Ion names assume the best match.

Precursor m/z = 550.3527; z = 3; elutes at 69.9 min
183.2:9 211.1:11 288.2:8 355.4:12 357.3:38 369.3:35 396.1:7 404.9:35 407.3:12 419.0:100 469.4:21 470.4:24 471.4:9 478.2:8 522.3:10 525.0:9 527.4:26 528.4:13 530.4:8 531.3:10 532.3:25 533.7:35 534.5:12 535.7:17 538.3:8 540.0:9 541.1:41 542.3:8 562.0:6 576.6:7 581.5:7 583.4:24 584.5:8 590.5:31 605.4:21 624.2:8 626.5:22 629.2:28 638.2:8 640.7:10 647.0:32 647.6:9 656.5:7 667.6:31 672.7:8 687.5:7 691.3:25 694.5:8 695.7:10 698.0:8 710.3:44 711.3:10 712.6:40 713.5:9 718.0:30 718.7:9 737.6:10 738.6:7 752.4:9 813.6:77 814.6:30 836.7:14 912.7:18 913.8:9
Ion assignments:
mz,ion
357.3,y3
369.3,b6^2
407.3,y7^2
419.0,b7^2
469.4,b8^2
470.4,y4
471.4,y4 isotope
525.0,b9-H2O^2
527.4,b4
533.7,b9^2
562.0,y10^2
581.5,b10-H2O^2
583.4,y5
584.5,y5 isotope
590.5,b10^2
626.5,y11^2
647.0,b11^2
694.5,y6-H2O
695.7,b12^2
712.6,y6
713.5,y6 isotope
737.6,b6
752.4,b13^2
813.6,y7
814.6,y7 isotope
836.7,b7
912.7,y8
913.8,y8 isotope
Best candidate: RKLEPLVTELIPIK - 0.99
Molecular formula: C77H137N19O20 | Explained intensity: 56% | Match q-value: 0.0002 | Protein match: Fimbrial protein (BAE30_09295, A0A1E7YUJ3) | Protein's organism: Acidithiobacillus caldus

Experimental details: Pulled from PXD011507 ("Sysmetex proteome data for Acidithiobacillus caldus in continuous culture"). Sample organism: Acidithiobacillus caldus. Reference proteome of the acidophilic sulfur-oxidising bacterium Acidithiobacillus caldus grown axenically in continuous culture, part of a biomining project studying planktonic and biofilm cells of single and mixed acidophile cultures on chalcopyrite. Conditions of this sample: strain: DSM 8584; genome: GCF_000175575.2; setting: axenic continuous culture, 38 °C; medium: Mackintosh basal salt medium with 5 mM potassium tetrathionate, pH 2.0. enzyme=trypsin. Data were collected with CID fragmentation on LTQ Orbitrap Elite. Fragment masses are of low resolution, good to about 0.5 m/z.